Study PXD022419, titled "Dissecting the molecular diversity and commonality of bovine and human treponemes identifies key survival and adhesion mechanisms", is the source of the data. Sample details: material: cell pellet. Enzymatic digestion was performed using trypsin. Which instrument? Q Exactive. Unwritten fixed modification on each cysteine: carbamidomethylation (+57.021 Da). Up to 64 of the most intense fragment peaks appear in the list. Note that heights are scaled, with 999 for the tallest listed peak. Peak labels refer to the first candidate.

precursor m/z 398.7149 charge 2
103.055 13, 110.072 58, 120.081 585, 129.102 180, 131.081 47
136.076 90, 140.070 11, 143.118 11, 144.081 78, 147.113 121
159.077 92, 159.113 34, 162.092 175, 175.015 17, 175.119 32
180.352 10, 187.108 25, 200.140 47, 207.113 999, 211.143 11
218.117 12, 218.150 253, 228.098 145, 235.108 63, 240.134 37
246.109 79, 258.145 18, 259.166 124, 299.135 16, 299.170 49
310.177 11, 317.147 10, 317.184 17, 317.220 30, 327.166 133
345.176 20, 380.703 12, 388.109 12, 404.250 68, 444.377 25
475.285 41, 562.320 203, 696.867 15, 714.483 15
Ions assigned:
147.113  y1
218.150  y2
317.220  y3
404.250  y4
475.285  y5
562.320  y6
235.108  b2
129.102  y1-H2O
200.140  y2-H2O
207.113  a2
131.081  int(SA-CO)
159.077  int(SA)
159.113  int(SV-CO)
187.108  int(SV)
228.098  int(SAS-H2O)
240.134  int(ASV-H2O)
246.109  int(SAS)
258.145  int(ASV)
345.176  int(SASV)
120.081  imm F
Interpretation: SFSASVAK [99%]
Elemental formula: C35H57N9O12
Calculated mass: 795.4127 Da
Error: +3.2 ppm
Matched intensity: 76%
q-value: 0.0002
Source protein: Cof-like hydrolase (FUT82_11570, A0A0B7GVP6)
Precursor neutral mass: 795.415 Da
Residues whose order the peaks leave open: S1-F2